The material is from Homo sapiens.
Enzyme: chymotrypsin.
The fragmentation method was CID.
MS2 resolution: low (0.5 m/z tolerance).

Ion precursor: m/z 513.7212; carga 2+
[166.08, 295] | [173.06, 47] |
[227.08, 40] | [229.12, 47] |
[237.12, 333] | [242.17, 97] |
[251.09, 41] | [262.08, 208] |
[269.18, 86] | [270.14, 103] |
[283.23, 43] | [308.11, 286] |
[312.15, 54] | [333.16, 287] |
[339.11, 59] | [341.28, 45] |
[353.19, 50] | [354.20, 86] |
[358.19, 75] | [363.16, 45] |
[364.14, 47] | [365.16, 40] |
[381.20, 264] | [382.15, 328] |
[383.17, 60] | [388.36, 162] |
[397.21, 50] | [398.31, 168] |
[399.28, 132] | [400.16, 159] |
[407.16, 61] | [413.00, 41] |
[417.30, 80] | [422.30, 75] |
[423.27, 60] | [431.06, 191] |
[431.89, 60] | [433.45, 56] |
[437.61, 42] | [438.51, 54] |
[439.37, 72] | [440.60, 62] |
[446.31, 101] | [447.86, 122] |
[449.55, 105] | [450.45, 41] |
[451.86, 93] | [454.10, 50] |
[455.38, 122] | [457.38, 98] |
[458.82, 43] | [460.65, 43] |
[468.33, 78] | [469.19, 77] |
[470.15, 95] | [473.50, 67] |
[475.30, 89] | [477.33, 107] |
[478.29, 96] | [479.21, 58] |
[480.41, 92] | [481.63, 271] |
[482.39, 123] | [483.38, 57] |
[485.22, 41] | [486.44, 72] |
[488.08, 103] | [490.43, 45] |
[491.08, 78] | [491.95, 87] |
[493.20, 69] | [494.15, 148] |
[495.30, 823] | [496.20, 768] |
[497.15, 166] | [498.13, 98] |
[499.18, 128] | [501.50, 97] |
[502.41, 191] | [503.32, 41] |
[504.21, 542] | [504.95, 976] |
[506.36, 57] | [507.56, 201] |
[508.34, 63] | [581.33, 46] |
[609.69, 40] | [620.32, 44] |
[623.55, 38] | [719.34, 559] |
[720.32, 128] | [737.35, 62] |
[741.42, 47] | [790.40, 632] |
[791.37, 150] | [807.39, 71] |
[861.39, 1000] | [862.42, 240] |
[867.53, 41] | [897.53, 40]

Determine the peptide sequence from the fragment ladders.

The precursor at m/z 513.7212 with charge 2+ has a neutral mass of 1025.428 Da.

The y-ion series, read from the C-terminus, with a start of 19.018 (water plus a proton):
y1 166.08: +147.06 = a mass that would fit F, or M(+15.99)
y2 237.12: +71.04 = A
y3 308.11: +70.99 = A
y4 407.16: +99.05 = V
y5 494.15: +86.99 = S
y6 581.33: +87.18 = S
y7 737.35: +156.02 = R
From the end of the y ladder to the whole peptide (MH+): 289.09 = a gap that fits C(+57.02) + E (order open)

b series, read from the N-terminus, beginning at a proton (1.007):
b 446.31: +445.30 = an unread stretch
b 620.32: +174.01 = a mass that would fit S + S
b 719.34: +99.02 = V
b 790.40: +71.06 = A
b 861.39: +70.99 = A
What remains between the final b ion and the whole peptide (MH+, less water)? 147.03 = a mass that would fit F, or M(+15.99)

Result: [289.09]RSSVAA[147.06], incomplete where a mass is shown.

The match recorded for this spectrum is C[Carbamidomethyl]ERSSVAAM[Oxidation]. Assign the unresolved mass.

289.09 Da is C[Carbamidomethyl]E, whose residues add up to 289.073.
147.06 Da is M[Oxidation], whose residues add up to 147.035.
Peptide mass: 1025.427 Da (calculated).

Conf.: very high
Fragment ions:
ion	m/z
y(1)	166.08
y(2)	237.12
a(2)	262.08
y(3)	308.11
y(4)	407.16
b(3)	446.31
y(5)	494.15
precursor-18^2+	504.95
y(6)	581.33
b(5)	620.32
b(6)	719.34
y(7)	737.35
b(7)	790.40
b(7) iso1	791.37
b(8)	861.39
b(8) iso1	862.42